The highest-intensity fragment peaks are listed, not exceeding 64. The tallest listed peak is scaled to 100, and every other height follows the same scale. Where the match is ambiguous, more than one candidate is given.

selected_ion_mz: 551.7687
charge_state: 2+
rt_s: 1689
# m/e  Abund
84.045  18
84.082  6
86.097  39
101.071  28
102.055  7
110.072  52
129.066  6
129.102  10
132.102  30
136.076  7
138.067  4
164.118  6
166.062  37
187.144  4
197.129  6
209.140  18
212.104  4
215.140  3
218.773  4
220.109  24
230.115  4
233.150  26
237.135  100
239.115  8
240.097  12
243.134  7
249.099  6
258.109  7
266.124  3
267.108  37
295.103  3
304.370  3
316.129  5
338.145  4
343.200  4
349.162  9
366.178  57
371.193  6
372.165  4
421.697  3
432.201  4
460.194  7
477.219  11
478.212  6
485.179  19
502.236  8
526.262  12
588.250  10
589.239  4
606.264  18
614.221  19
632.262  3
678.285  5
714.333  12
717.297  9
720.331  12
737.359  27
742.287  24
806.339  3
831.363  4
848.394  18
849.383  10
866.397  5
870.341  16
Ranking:
#1 VHEPNHQEI | 99%
PTMs: none; Formula: C47H71N15O16; Precursor error: +2.3 ppm; Cleavages seen: 7 of 8; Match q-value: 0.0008; From protein: Lysosomal-trafficking regulator (LYST, Q99698); Protein positions: 2768-2776; Order not shown by the fragments: P4-N5
Fragment matches:
84.05,E-H2O immonium
86.10,L/I immonium
101.07,Q immonium
102.06,E immonium
110.07,H immonium
132.10,y1
209.14,a2
212.10,internal PN
230.12,internal QE-CO
237.14,b2
239.12,internal HE-CO
240.10,internal QE-H2O
243.13,y2-H2O
249.10,internal HE-H2O
258.11,internal QE
266.12,internal HQ
267.11,internal HE
349.16,internal PNH
366.18,b3
371.19,y3-H2O
421.70,b7²⁺
477.22,b8-H2O²⁺
502.24,y8²⁺
526.26,y4
606.26,internal PNHQE
714.33,b6
720.33,y6-NH3
737.36,y6
848.39,y7-H2O
849.38,y7-NH3
866.40,y7

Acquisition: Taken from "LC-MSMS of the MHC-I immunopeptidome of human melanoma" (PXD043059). The analysed material came from Homo sapiens. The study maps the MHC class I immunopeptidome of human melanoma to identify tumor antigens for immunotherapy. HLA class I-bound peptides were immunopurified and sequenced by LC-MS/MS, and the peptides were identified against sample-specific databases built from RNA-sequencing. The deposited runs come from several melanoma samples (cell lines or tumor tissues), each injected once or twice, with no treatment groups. Experimental condition: extract: MHC class I immunoprecipitated peptides. No protease step here; the peptides were measured undigested. The experiment used orbitrap as its mass spectrometer.